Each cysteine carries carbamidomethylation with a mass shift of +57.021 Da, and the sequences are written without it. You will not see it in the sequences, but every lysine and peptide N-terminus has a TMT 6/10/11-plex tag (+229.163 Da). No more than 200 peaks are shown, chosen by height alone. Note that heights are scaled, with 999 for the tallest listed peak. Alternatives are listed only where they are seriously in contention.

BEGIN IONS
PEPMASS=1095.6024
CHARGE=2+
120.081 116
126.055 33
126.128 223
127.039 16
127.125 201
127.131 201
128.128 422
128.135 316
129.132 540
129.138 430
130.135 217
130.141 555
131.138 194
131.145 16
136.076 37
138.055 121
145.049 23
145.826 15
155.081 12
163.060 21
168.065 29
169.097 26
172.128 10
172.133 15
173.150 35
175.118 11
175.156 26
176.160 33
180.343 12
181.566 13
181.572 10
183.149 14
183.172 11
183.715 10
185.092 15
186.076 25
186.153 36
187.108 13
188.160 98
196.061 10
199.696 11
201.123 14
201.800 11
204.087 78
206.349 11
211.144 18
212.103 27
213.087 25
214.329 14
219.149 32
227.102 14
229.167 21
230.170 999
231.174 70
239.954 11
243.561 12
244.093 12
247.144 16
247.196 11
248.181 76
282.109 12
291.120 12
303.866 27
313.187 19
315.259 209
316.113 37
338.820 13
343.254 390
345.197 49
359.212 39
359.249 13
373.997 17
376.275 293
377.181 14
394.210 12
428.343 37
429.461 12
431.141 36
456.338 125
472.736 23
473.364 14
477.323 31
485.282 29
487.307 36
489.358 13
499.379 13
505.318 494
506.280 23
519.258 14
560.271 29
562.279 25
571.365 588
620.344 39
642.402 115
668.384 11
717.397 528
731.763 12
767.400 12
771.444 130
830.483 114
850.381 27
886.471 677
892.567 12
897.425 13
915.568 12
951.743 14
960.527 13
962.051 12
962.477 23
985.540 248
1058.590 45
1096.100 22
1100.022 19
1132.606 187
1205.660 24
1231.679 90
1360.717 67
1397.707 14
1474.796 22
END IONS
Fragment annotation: 120.081 Imm-F, 126.128 reporter, 127.125 reporter, 127.131 reporter, 128.128 reporter, 128.135 reporter, 129.132 reporter, 129.138 reporter, 130.135 reporter, 130.141 reporter, 131.138 reporter, 131.145 reporter, 183.149 LP-28 internal, 185.092 PD-28 internal, 211.144 LP internal, 213.087 PD internal, 219.149 VF-28 internal, 230.170 cleaved tag, 231.174 cleaved tag 13C, 247.144 VF internal, 315.259 a1, 316.113 DAE internal, 343.254 b1, 359.249 y1-17, 376.275 y1, 428.343 a2, 431.141 DAED internal, 456.338 b2, 487.307 y2-18, 505.318 y2, 571.365 b3, 620.344 y3, 642.402 b4, 717.397 y4, 771.444 b5, 830.483 y5, 886.471 b6, 985.540 b7, 1058.590 y7, 1132.606 b8, 1205.660 y8, 1231.679 b9, 1360.717 b10
Match: LLDAEDVFVELPDEK
Confidence: secure
Competing matches: none in contention
Modifications: only the fixed ones | Elemental formula: C94[13C]8H162N18[15N]2O32 | Theoretical neutral mass: 2189.1873 Da | Intensity explained: 84% | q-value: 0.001 | Observed mass: 2189.190 Da | Order not fixed by the main ion series: none

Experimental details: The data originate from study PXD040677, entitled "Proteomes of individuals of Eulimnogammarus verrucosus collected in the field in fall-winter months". Recorded for this sample: organism: Eulimnogammarus verrucosus; material: whole body; setting: lake littoral, field collected. The protease here was trypsin. The instrument was Q Exactive HF. These are deconvoluted peaks, so an ion of higher charge, the precursor included, can appear at its 1+ m/z.